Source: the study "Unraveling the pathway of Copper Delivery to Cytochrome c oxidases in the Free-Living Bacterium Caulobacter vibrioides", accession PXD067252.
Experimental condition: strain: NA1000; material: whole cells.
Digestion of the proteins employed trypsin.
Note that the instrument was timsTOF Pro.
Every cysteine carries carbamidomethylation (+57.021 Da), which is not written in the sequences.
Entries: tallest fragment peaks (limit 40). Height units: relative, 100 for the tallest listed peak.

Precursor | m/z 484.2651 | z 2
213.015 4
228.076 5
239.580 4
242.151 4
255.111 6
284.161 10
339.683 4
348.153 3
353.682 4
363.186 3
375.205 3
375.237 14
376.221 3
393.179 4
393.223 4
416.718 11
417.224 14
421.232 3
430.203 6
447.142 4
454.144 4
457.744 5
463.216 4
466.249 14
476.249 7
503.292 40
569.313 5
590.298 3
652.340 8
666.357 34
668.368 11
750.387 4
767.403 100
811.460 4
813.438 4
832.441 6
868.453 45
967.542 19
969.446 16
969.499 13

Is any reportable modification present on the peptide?
No reportable modification.

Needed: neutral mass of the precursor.
Neutral mass = 2 × (m/z − 1.00728) = 966.516 Da.

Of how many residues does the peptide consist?
It contains 8 residues.

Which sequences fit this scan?
VTTYQISR 99%

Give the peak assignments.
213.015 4 ?
228.076 5 ?
239.580 4 ?
242.151 4 int QI
255.111 6 ?
284.161 10 b3-H2O
339.683 4 ?
348.153 3 ?
353.682 4 ?
363.186 3 ?
375.205 3 y6-H2O++
375.237 14 y3
376.221 3 ?
393.179 4 int TYQ
393.223 4 ?
416.718 11 ?
417.224 14 ?
421.232 3 ?
430.203 6 ?
447.142 4 ?
454.144 4 ?
457.744 5 ?
463.216 4 ?
466.249 14 ?
476.249 7 ?
503.292 40 y4
569.313 5 ?
590.298 3 ?
652.340 8 ?
666.357 34 y5
668.368 11 ?
750.387 4 y6-NH3
767.403 100 y6
811.460 4 ?
813.438 4 ?
832.441 6 ?
868.453 45 y7
967.542 19 ?
969.446 16 ?
969.499 13 ?

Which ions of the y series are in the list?
y3, y4, y5, y6 and y7.

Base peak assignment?
The peak at m/z 767.403 is the ion y6, which here means the last 6 residues (TYQISR), charge 1+.

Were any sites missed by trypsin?
None.